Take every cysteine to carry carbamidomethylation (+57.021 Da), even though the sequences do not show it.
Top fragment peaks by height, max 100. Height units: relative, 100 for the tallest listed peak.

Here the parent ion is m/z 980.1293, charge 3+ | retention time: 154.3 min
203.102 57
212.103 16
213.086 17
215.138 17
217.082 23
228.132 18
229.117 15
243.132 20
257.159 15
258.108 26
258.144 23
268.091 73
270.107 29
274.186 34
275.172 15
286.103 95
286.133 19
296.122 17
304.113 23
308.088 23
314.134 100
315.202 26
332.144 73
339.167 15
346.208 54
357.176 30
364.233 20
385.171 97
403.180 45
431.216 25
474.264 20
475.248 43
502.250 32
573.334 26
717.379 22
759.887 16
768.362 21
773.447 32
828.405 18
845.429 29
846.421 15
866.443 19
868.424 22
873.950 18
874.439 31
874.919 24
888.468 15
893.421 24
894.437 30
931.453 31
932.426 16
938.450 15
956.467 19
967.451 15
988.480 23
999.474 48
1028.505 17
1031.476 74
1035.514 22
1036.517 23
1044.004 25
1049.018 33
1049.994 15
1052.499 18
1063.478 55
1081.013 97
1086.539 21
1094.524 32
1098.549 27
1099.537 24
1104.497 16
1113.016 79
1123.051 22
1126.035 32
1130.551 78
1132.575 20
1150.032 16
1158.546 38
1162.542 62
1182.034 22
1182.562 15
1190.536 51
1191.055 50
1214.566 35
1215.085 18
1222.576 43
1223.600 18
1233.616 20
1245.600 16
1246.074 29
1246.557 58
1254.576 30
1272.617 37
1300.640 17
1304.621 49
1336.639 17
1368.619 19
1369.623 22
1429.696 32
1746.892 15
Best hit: TTEVQEM[+15.9949]QNDLDRETSSLQELEAQK (confidence 99%)
Chemical formula: C118H196N34O51S; Calculated mass: 2937.3509 Da; Precursor error: +5.1 ppm; Intensity explained: 32%; Protein match: Epidermal growth factor receptor substrate 15-like 1 isoform X1 (eps15l1a, A0A8M9PFY2); Location: 459-483; Order not shown by the fragments: L11-D12, R13-E14, S16-L18, E20-L21, Q24-K25
Identified fragments: 314.134 [b3-H2O]; 332.144 [b3]; 203.102 [b2]; 346.208 [y3]; 1190.536 [y20 2+]; 475.248 [y4]; 1222.576 [y21-CH4SO 2+]; 1158.546 [y20-CH4SO 2+]; 1126.035 [y19 2+]; 931.453 [y16 2+]; 1254.576 [y21 2+]; 357.176 [internal EVQ]; 1246.074 [y21-NH3 2+]; 845.429 [y7]; 1044.004 [y18-NH3 2+]; 431.216 [b4]; 988.480 [y17 2+]; 258.144 [y2-NH3]; 1182.034 [y20-NH3 2+]; 717.379 [y6]; 1132.575 [y10]; 1233.616 [y11]; 1368.619 [y23 2+]; 1052.499 [y18 2+]; 828.405 [y7-NH3]; 873.950 [y15 2+]; 1336.639 [y23-CH4SO 2+]; 1028.505 [y9-NH3]; 759.887 [y13 2+]; 275.172 [y2]; 339.167 [internal EVQ-H2O]; 257.159 [y2-H2O]; 1746.892 [y15]

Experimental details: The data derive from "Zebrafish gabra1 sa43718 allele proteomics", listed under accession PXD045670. Sample: Danio rerio. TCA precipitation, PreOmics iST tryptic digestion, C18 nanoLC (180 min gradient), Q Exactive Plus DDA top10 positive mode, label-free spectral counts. Experimental condition: material: whole brain homogenate. Protein cleavage by trypsin.